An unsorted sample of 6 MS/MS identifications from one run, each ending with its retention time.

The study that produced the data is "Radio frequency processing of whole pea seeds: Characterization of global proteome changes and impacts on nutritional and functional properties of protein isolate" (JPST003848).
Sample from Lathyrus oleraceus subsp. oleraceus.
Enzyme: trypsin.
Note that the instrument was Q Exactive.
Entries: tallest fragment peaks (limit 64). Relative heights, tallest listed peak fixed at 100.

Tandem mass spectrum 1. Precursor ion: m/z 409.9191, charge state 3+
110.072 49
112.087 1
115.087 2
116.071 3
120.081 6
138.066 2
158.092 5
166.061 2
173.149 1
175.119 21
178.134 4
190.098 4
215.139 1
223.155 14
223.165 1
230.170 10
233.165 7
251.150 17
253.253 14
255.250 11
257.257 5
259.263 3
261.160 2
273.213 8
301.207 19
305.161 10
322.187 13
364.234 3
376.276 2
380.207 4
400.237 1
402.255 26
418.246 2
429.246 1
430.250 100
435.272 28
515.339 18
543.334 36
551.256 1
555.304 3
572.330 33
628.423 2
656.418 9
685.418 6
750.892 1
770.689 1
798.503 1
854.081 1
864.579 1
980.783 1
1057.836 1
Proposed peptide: (+229.16)-AEIIHLFR
Probability: 0.99
Fragment matches:
- b2, 430.25
- H immonium, 110.07
- b3, 543.33
- y4, 572.33
- y3, 435.27
- a2, 402.26
- y1, 175.12
- b1, 301.21
- a3, 515.34
- IH internal, 251.15
- IH-CO internal, 223.16
- y2, 322.19
- whole tag, 230.17
- y2-NH3, 305.16
- b4, 656.42
- a1, 273.21
- LF-CO internal, 233.17
- F immonium, 120.08
- y5, 685.42
- y1-NH3, 158.09
- y4-NH3, 555.30
- IIH internal, 364.23
- LF internal, 261.16
- y3-NH3, 418.25
- a4, 628.42
- R-NH3 immonium, 112.09
- y6, 798.50
RT: 53.6 min

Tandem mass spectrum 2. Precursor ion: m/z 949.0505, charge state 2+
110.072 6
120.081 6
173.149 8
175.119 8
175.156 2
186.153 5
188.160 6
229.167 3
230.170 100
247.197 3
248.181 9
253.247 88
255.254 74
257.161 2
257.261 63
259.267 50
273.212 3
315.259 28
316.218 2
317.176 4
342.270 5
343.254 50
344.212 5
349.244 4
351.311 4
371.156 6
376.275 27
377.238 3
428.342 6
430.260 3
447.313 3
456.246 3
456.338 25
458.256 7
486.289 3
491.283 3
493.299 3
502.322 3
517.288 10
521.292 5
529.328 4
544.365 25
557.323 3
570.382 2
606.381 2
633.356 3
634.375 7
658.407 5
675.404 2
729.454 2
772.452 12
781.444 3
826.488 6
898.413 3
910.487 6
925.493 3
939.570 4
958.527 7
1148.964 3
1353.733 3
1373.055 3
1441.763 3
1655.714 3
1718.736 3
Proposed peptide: (+229.16)-IIPSGELWGGNPAK(+229.16)
Probability: 0.99
Fragment matches:
- whole tag, 230.17
- b1, 343.25
- a1, 315.26
- y1, 376.28
- y3, 544.37
- b2, 456.34
- y6, 772.45
- y7, 958.53
- a2, 428.34
- PSGE internal, 371.16
- b6, 826.49
- y4, 658.41
- b7, 939.57
- y12, 1441.76
- b11, 1353.73
- y2, 447.31
RT: 67.0 min

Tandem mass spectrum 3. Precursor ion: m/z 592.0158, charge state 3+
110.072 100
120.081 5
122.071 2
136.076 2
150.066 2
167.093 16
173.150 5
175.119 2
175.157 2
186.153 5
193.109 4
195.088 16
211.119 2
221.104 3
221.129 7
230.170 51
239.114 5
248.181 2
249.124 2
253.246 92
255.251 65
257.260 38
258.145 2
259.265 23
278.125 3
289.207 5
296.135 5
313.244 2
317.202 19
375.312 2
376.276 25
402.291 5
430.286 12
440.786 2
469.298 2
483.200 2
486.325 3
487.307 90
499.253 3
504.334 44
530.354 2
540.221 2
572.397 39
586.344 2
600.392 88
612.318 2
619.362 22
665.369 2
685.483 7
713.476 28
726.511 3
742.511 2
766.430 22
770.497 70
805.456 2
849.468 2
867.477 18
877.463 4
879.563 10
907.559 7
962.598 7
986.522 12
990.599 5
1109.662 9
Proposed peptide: (+229.16)-SIGLIGHTFDQK(+229.16)
Probability: 0.99
Fragment matches:
- H immonium, 110.07
- b3, 487.31
- b4, 600.39
- b6, 770.50
- whole tag, 230.17
- y2, 504.33
- a4, 572.40
- b5, 713.48
- y1, 376.28
- y4, 766.43
- y3, 619.36
- b1, 317.20
- y5, 867.48
- GH-CO internal, 167.09
- GH internal, 195.09
- b2, 430.29
- y6-H2O, 986.52
- a7, 879.56
- a5, 685.48
- TF-CO internal, 221.13
- b7, 907.56
- F immonium, 120.08
- a2, 402.29
- HT internal, 239.11
- a1, 289.21
- b8-H2O, 990.60
- GHT internal, 296.14
- y2-H2O, 486.33
- GHT-H2O internal, 278.13
- HT-H2O internal, 221.10
- y5-H2O, 849.47
- precursor-NH3 3+, 586.34
- TF internal, 249.12
- HT-CO internal, 211.12
- b3-H2O, 469.30
RT: 52.4 min

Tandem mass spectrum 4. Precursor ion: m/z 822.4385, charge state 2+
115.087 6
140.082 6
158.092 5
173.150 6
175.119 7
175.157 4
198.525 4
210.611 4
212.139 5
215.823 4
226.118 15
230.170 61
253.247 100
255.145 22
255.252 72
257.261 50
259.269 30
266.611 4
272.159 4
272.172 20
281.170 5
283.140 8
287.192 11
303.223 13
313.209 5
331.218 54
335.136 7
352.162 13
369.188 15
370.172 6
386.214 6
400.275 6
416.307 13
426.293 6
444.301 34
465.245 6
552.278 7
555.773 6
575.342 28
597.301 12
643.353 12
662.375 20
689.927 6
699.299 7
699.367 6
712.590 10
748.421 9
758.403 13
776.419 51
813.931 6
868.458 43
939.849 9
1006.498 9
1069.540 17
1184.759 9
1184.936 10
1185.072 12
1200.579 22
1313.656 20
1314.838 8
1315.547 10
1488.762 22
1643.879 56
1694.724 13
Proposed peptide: (+229.16)-TLMSNPQGSINPR
Probability: 0.99
Fragment matches:
- whole tag, 230.17
- precursor, 1643.88
- b1, 331.22
- b5, 776.42
- y8, 868.46
- b2, 444.30
- b3, 575.34
- y11, 1200.58
- y2-NH3, 255.15
- b4, 662.38
- y12, 1313.66
- y2, 272.17
- y10, 1069.54
- y3-NH3, 369.19
- a2, 416.31
- a1, 303.22
- b5-H2O, 758.40
- y6, 643.35
- PQGSIN internal, 597.30
- a5, 748.42
- PQG internal, 283.14
- y1, 175.12
- precursor-NH3 2+, 813.93
- y3, 386.21
- PQGS internal, 370.17
- b2-H2O, 426.29
- y1-NH3, 158.09
RT: 41.9 min

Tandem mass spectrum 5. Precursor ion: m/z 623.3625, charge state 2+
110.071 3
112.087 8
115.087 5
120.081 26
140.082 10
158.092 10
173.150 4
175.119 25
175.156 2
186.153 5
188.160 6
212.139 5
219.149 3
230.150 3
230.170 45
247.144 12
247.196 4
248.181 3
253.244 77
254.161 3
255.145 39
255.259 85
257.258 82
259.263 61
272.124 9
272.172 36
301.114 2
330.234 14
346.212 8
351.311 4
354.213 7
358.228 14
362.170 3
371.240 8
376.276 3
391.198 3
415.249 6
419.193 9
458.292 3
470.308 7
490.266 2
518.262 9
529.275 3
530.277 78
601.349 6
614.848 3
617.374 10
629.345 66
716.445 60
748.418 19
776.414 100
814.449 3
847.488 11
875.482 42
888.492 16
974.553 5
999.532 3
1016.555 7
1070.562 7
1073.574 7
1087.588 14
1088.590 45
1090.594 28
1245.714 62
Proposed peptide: (+229.16)-QGDVFVVPR
Probability: 0.99
Fragment matches:
- b5, 776.41
- b3, 530.28
- b4, 629.35
- precursor, 1245.71
- y6, 716.45
- whole tag, 230.17
- b6, 875.48
- y2-NH3, 255.15
- y2, 272.17
- F immonium, 120.08
- y1, 175.12
- a5, 748.42
- y8, 888.49
- a1, 330.23
- b1, 358.23
- VF internal, 247.14
- a6, 847.49
- y1-NH3, 158.09
- y5, 617.37
- GDV internal, 272.12
- GDVF internal, 419.19
- VFV internal, 346.21
- y3, 371.24
- R-NH3 immonium, 112.09
- y4, 470.31
- y3-NH3, 354.21
- b2, 415.25
- a4, 601.35
- b7, 974.55
- y2-H2O, 254.16
- VF-CO internal, 219.15
- y7-NH3, 814.45
- precursor-NH3 2+, 614.85
- DVF internal, 362.17
RT: 47.3 min

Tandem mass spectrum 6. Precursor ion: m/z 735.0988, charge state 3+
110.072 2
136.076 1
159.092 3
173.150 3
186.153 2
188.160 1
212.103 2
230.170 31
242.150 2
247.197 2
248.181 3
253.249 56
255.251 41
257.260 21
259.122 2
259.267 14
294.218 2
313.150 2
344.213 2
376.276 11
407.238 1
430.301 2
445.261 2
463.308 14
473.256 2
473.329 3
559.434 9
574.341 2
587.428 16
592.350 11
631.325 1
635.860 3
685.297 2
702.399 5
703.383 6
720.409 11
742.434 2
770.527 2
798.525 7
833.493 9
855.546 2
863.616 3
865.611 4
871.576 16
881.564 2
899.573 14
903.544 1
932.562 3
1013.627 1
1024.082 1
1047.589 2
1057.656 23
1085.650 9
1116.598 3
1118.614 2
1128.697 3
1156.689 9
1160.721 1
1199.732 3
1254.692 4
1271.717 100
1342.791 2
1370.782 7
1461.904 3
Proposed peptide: (+229.16)-K(+229.16)PNTWADVLQESK(+229.16)
Probability: 0.99
Fragment matches:
- b7, 1271.72
- whole tag, 230.17
- a5, 1057.66
- a4, 871.58
- b1, 587.43
- y2, 463.31
- b4, 899.57
- y3, 592.35
- y1, 376.28
- y4, 720.41
- b6, 1156.69
- b5, 1085.65
- y5, 833.49
- a1, 559.43
- b8, 1370.78
- b3, 798.53
- y10 2+, 703.38
- y4-H2O, 702.40
- b7-NH3, 1254.69
- y6, 932.56
- a6, 1128.70
- W immonium, 159.09
- a3, 770.53
- PN internal, 212.10
- PNT internal, 313.15
- y7, 1047.59
- a8, 1342.79
- y3-H2O, 574.34
- b9 2+, 742.43
- b1 2+, 294.22
- PNTWAD internal, 685.30
- b4-H2O, 881.56
- LQ internal, 242.15
RT: 55.6 min